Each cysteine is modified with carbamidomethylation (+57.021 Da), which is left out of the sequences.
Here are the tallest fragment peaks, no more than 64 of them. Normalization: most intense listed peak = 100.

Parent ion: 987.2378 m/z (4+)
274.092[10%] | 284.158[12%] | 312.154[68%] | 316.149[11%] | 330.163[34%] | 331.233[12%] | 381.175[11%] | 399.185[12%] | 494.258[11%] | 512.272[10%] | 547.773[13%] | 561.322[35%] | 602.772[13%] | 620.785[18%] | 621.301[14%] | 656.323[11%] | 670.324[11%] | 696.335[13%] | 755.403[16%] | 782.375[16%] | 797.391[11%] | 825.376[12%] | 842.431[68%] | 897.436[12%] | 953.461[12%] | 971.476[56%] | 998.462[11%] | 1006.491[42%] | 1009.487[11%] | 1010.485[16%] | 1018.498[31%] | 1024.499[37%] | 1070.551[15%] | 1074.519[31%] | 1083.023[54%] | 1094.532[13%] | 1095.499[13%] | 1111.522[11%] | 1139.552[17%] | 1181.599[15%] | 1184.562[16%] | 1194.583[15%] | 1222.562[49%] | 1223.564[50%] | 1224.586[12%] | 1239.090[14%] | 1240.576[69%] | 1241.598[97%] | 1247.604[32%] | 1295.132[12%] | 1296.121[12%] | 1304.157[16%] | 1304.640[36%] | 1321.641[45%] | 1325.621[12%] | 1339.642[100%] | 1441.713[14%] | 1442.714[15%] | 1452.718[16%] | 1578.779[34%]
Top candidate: ELSSITHQQSEVIDTIENTIEHTVGNVESGHTELAK
Certainty: high
Mods: none | Error: -0.5 ppm | Intensity explained: 82% | Backbone bonds with an ion: 18 of 35 | From protein: AAEL009398-PA (AaeL_AAEL009398, A0A1S4FMJ6) | Taxon: Aedes aegypti | Precursor neutral mass: 3944.922 Da
Ions assigned:
1339.642  b12
1241.598  y12
1240.576  b11
312.154  b3-H2O
842.431  y8
971.476  y9
1083.023  y20^2
1223.564  b11-NH3
1222.562  b11-H2O
1321.641  b12-H2O
1006.491  b9-H2O
1024.499  b9
561.322  y5
1578.779  y15
330.163  b3
1247.604  y23^2
1074.519  y20-NH3^2
1018.498  y19^2
620.785  b11^2
1139.552  y21^2
1184.562  b21^2
1304.157  y24^2
1452.718  b13
755.403  y7
1070.551  y10
1181.599  y22-NH3^2
1442.714  y14 isotope
1239.090  y23-NH3^2
621.301  y12^2
1441.713  y14
1224.586  y12-NH3
399.185  b4-H2O
331.233  y3
953.461  y9-H2O
1295.132  b23-NH3^2
316.149  int(SEV)
1111.522  b10
670.324  b12^2
1009.487  y19-H2O^2
512.272  b5-H2O

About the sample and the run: Organisms in this study: Aedes aegypti and Dengue virus. Proteolysis: trypsin.